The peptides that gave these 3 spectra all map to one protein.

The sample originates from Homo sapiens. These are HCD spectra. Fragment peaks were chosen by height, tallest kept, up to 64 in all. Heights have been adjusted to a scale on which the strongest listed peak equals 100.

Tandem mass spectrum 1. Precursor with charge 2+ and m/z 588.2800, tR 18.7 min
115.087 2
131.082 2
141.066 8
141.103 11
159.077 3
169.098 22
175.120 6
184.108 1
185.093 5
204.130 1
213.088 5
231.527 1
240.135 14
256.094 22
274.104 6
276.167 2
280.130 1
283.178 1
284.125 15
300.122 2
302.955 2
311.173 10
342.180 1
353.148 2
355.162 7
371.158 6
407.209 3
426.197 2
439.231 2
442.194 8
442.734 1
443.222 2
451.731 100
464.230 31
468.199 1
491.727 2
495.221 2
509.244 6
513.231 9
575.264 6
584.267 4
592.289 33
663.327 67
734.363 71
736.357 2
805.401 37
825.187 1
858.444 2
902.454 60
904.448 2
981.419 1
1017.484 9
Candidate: ASDPAAAQGMTR
Estimated confidence: 99%
Assignments:
131.08  a2+
141.07  b2-H2O+
141.10  int. PA-CO
159.08  b2+
169.10  int. PA
175.12  y1+
185.09  int. DP-CO
213.09  int. DP
240.14  int. PAA
256.09  b3-H2O+
274.10  b3+
276.17  y2+
284.13  int. DPA
300.12  int. SDP
311.17  int. PAAA
342.18  int. AAAQ
353.15  b4-H2O+
355.16  int. DPAA
371.16  b4+
407.21  y3+
439.23  int. PAAAQ
442.19  b5+
443.22  y9-NH3++
451.73  y9++
464.23  y4+
495.22  b6-H2O+
509.24  y10++
513.23  b6+
575.26  y5-NH3+
584.27  b7+
592.29  y5+
663.33  y6+
734.36  y7+
805.40  y8+
902.45  y9+
1017.48  y10+

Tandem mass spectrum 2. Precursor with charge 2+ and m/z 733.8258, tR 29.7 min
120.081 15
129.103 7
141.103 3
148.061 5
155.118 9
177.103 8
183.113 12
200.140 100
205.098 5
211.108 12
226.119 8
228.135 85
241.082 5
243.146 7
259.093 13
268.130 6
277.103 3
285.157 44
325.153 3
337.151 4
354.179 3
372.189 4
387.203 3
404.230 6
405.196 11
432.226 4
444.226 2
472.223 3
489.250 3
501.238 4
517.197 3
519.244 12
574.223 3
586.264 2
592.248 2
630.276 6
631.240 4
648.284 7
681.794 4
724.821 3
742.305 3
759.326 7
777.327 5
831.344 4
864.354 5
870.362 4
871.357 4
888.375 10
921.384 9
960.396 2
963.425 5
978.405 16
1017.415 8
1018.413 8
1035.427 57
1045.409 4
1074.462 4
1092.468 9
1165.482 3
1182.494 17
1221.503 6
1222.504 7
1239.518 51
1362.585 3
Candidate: NLGFGGGSEENKEE
Estimated confidence: 99%
Assignments:
120.08  immonium F
148.06  y1+
177.10  int. GF-CO
200.14  a2+
205.10  int. GF
211.11  b2-NH3+
228.14  b2+
243.15  int. NK
259.09  y2-H2O+
268.13  b3-NH3+
277.10  y2+
285.16  b3+
354.18  int. ENK-H2O
372.19  int. ENK
404.23  a4+
405.20  y3+
432.23  b4+
472.22  b5-NH3+
489.25  b5+
501.24  y4-H2O+
519.24  y4+
586.26  b7-NH3+
630.28  y5-H2O+
648.28  y5+
724.82  p-H2O++
759.33  y6-H2O+
777.33  y6+
864.35  y7+
921.38  y8+
960.40  y9-H2O+
978.41  y9+
1017.42  y10-H2O+
1018.41  y10-H2O+ isotope
1035.43  y10+
1182.49  y11+
1221.50  y12-H2O+
1222.50  y12-H2O+ isotope
1239.52  y12+

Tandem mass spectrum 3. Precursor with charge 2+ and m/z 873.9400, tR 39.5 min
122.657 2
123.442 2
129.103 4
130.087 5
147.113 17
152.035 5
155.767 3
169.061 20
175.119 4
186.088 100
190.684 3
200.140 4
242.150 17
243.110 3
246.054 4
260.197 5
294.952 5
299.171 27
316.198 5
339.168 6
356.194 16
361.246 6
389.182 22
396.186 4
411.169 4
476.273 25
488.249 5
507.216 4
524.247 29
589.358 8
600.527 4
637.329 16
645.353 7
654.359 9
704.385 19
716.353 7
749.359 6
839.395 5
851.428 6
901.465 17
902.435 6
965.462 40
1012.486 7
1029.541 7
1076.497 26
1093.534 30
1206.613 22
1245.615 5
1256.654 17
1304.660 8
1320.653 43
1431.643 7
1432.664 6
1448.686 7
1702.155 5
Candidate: GQIQNLQNM[+15.9949]DLDTIK
Estimated confidence: 99%
Assignments:
129.10  y1-H2O+
130.09  y1-NH3+
147.11  y1+
169.06  b2-NH3+
186.09  b2+
242.15  int. QI
243.11  int. QN
260.20  y2+
299.17  b3+
356.19  int. IQN
361.25  y3+
476.27  y4+
524.25  b5-NH3+
589.36  y5+
637.33  b6-NH3+
654.36  b6+
704.39  y6+
716.35  y12-NH3++
851.43  y7+
901.47  y8-CH4SO+
965.46  y8+
1076.50  y9-NH3+
1093.53  y9+
1206.61  y10+
1256.65  y11-CH4SO+
1320.65  y11+

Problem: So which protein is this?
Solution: Complexin-4 (CPLX4, Q7Z7G2).

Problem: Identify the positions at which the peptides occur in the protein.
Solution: NLGFGGGSEENKEE (15-28), ASDPAAAQGMTR (31-42), GQIQNLQNMDLDTIK (125-139).

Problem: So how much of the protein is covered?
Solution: Covered: 41 of 160 residues = 26%.